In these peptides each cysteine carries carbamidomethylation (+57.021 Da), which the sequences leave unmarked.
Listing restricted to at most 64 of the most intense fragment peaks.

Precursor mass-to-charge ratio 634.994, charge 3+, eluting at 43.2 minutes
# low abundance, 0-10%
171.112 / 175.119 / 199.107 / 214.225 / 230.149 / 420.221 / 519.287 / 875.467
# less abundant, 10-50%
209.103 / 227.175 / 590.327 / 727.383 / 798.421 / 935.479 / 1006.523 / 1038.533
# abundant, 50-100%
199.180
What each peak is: 199.180 a2, 727.383 y7, 935.479 y9, 798.421 y8, 227.175 b2, 1006.523 y10, 209.103 int(AH), 590.327 y6, 175.119 y1, 420.221 y4, 171.112 int(AV), 519.287 y5, 199.107 int(PT)
Peptide: LIEDDPTLAHAHAVSASR
Conf.: near certain
Calculated monoisotopic mass: 1901.9595 Da; Backbone bonds with an ion: 9 of 17; Order taken from the database: E3-L8, S15-S17

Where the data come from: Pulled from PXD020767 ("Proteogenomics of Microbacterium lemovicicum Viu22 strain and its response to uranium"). Origin (species): Microbacterium sp. LEw-1055. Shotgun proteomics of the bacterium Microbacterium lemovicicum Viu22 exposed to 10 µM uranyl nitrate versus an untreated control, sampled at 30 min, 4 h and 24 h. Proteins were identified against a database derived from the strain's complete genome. Experimental condition: strain: Viu22. Protein digestion was performed with trypsin. Instrument of acquisition: Q Exactive HF.